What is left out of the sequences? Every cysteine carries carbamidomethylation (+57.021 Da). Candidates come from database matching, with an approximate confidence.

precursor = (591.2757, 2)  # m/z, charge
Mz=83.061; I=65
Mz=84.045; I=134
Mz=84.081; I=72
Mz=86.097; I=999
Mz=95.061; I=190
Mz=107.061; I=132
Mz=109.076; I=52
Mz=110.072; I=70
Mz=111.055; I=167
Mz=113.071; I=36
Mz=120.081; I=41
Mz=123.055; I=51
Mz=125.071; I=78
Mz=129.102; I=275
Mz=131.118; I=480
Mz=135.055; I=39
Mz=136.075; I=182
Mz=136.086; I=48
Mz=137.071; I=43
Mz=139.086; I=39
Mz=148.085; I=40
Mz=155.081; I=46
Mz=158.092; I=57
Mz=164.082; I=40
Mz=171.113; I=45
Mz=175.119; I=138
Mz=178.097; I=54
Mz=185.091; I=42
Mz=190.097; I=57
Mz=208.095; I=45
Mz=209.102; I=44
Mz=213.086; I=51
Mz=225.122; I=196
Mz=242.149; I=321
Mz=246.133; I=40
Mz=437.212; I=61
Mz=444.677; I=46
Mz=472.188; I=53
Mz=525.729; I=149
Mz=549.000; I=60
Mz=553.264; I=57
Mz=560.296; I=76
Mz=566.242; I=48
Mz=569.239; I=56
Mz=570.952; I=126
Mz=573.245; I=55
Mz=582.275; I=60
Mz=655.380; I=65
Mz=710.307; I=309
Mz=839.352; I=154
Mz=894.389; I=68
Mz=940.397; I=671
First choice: LQTESGEFS(fo)R 80% or LQTES(fo)GEFSR 5%
Ion assignments under the best match:
84.05 Imm-E-H2O
86.10 Imm-L/I
120.08 Imm-F
158.09 y1-NH3
175.12 y1
225.12 b2-NH3
242.15 b2
437.21 y3
525.73 y9-H2O 2+
710.31 y6
839.35 y7
940.40 y8

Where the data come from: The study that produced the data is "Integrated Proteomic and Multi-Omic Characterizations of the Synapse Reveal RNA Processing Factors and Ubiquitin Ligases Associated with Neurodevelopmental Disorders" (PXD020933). Species in the dataset: Homo sapiens and Mus musculus. PSD fractionation (sucrose/Triton/deoxycholate) or antibody immunoprecipitation from cortex lysate; SDS-PAGE, gel slices trypsin-digested, peptides extracted, stage-tip desalting; nanoLC (EASY-nLC1200) on Q Exactive Plus Orbitrap. Sample details: material: cortex; genotype: wild type; treatment: control IgG immunoprecipitation; time: adult; extract: immunoprecipitate. The digestion used trypsin. Dissociation method: HCD.